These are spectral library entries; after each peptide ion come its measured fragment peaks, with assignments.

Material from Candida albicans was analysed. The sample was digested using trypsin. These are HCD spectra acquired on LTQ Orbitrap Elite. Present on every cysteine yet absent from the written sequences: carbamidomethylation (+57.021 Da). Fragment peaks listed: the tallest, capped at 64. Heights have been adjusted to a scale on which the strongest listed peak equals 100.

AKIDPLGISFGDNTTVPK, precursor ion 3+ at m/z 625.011
101.072 | 5.0
102.056 | 5.2
110.072 | 9.1
120.082 | 93.1 [F immonium]
129.103 | 52.1 [y(1)-H2O]
130.087 | 8.4 [y(1)-NH3]
136.077 | 31.5
143.119 | 9.4
145.062 | 9.0
147.114 | 19.9 [y(1)]
157.098 | 12.0
159.092 | 17.7
173.130 | 7.4
175.120 | 6.3
183.114 | 5.5 [b(2)-NH3]
183.150 | 10.0
185.093 | 13.0
187.145 | 4.8
200.141 | 14.0 [b(2)]
201.125 | 9.8
207.114 | 32.3
211.145 | 6.0
215.141 | 5.8
226.156 | 10.4 [y(2)-H2O]
230.115 | 16.1
235.109 | 7.2
240.136 | 5.1 [internal-GIS-H2O]
244.167 | 75.1 [y(2)]
249.161 | 19.0
258.146 | 5.0 [internal-GIS]
262.120 | 5.5
268.167 | 7.9 [internal-PLG]
277.156 | 10.2
279.136 | 100.0
292.132 | 4.8 [internal-SFG]
343.237 | 6.2 [y(3)]
360.194 | 6.5
365.221 | 5.0
366.169 | 16.7
383.138 | 7.1
383.195 | 5.1 [internal-DPLG]
393.180 | 5.8
428.254 | 14.2 [b(4)]
453.173 | 5.1
476.218 | 6.6
506.264 | 4.8
513.288 | 5.4 [b(10)-NH3(2+)]
552.245 | 4.8
570.258 | 7.3
611.430 | 8.3
638.391 | 6.6 [b(6)]
680.377 | 15.6
692.367 | 8.6
695.414 | 33.5 [b(7)]
774.402 | 6.6 [y(7)]
779.447 | 13.5
805.462 | 5.7
808.498 | 14.5 [b(8)]
831.426 | 31.3 [y(8)]
844.458 | 5.6
877.522 | 5.5 [b(9)-H2O]
895.532 | 8.0 [b(9)]
978.501 | 8.1 [y(9)]
1065.527 | 9.6 [y(10)]
Estimated confidence: almost certain